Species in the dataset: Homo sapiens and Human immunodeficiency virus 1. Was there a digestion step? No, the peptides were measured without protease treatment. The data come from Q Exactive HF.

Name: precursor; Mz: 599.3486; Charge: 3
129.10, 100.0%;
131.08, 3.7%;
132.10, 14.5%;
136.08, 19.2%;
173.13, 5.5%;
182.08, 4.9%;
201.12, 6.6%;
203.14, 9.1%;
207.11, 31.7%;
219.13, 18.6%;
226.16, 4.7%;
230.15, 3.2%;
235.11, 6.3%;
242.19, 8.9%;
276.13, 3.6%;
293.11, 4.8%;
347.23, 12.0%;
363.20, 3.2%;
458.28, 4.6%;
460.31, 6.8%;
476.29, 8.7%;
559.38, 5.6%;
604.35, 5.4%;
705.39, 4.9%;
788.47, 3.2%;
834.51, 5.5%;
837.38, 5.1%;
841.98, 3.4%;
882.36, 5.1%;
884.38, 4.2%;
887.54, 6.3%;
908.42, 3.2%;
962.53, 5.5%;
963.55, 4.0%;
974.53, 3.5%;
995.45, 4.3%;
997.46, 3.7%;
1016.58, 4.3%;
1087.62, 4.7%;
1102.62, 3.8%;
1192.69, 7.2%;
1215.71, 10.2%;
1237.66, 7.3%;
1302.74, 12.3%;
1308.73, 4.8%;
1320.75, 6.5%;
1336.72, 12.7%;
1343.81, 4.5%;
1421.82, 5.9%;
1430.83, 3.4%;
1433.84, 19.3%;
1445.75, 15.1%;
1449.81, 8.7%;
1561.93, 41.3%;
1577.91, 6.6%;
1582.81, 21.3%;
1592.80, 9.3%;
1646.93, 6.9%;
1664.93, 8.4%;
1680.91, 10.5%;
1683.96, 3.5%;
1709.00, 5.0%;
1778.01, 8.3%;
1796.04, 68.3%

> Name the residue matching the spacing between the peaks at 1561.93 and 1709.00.
The step is 147.07; phenylalanine (F) has residue mass 147.07 and matches it.

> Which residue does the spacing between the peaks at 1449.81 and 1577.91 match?
They sit 128.10 apart, and that matches lysine (K) (residue mass 128.09).

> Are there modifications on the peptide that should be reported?
The answer is no.

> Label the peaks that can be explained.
{"132.10": "y1", "219.13": "y2", "347.23": "y3", "460.31": "y4", "559.38": "y5", "834.51": "y7", "963.55": "y8", "1192.69": "y10", "1320.75": "y11", "1433.84": "y12", "1561.93": "y13", "1709.00": "y14", "235.11": "b2", "363.20": "b3", "476.29": "b4", "604.35": "b5", "705.39": "b6", "962.53": "b8", "1237.66": "b10", "1336.72": "b11", "1449.81": "b12", "1577.91": "b13", "1664.93": "b14", "201.12": "y2-H2O", "1302.74": "y11-H2O", "458.28": "b4-H2O", "1646.93": "b14-H2O", "207.11": "a2", "1308.73": "a11", "1421.82": "a12", "1796.04": "p", "230.15": "int TK", "242.19": "int KL", "276.13": "int FQ"}

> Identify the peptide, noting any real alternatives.
SFKLQTKEFQVLKSL
Confidence: 0.99
Also possible: none close

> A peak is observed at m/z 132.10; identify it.
Ion: y1. m/z: 132.10. Corresponds to the last residue (L), charge 1+.

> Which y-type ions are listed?
y1, y2, y3, y4, y5, y7, y8, y10, y11, y12, y13 and y14.

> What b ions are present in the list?
b2, b3, b4, b5, b6, b8, b10, b11, b12, b13 and b14.

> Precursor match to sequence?
From the calculated m/z, 599.3487, an error of -0.2 ppm follows.